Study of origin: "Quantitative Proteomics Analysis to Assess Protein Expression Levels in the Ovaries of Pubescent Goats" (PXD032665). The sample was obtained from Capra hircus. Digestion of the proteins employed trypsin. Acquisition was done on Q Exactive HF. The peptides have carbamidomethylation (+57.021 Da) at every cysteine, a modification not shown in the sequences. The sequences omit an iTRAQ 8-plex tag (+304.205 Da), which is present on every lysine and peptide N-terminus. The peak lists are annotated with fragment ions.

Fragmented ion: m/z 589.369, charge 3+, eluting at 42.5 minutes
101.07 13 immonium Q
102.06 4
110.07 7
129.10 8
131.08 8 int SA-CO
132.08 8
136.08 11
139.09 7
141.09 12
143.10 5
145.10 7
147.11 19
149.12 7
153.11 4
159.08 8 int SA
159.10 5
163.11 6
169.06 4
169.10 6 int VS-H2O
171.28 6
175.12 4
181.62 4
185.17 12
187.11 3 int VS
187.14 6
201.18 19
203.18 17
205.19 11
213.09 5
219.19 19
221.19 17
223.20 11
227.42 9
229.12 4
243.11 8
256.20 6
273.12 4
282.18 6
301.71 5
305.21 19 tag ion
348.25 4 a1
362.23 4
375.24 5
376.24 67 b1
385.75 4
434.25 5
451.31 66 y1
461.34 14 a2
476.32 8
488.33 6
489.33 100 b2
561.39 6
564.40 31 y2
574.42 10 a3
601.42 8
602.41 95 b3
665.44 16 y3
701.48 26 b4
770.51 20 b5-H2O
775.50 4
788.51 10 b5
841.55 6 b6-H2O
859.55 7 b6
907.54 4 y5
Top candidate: ALLVSANQTLK
Estimated probability: 0.99
Other contenders: none found
PTMs: only the fixed ones
Matched intensity: 61%
Bonds covered: 9 of 10
From protein: Ubiquitin carboxyl-terminal hydrolase 48 (USP48, A0A452FST5)
Protein's organism: Capra hircus
Precursor neutral mass: 1765.085 Da